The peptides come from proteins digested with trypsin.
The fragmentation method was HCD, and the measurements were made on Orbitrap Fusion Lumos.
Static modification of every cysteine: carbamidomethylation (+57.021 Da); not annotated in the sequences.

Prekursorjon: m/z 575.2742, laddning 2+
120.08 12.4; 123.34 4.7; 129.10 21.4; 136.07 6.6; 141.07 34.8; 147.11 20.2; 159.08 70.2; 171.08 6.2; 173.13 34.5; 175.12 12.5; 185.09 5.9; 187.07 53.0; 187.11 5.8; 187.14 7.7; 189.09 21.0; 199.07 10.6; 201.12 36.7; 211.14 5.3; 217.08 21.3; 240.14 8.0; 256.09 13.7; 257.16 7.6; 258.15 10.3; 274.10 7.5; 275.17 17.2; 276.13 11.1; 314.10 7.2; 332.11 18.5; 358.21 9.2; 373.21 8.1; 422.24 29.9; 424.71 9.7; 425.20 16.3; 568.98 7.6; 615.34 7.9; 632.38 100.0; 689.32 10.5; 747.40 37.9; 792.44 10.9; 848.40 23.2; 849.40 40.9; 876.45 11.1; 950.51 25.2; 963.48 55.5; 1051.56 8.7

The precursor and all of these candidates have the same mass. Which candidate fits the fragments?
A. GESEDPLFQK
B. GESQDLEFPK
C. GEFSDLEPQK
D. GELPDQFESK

A, which is GESEDPLFQK.

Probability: 99%
Peak labels:
120.08 imm F
129.10 y1-H2O
147.11 y1
159.08 a2
187.07 b2
189.09 int(ES-CO)
199.07 int(ES-H2O)
211.14 int(PL)
217.08 int(ES)
256.09 b3-H2O
257.16 y2-H2O
258.15 y2-NH3
274.10 b3
275.17 y2
276.13 int(FQ)
314.10 int(SED-H2O)
332.11 int(SED)
358.21 int(PLF)
422.24 y3
615.34 y5-NH3
632.38 y5
747.40 y6
876.45 y7
963.48 y8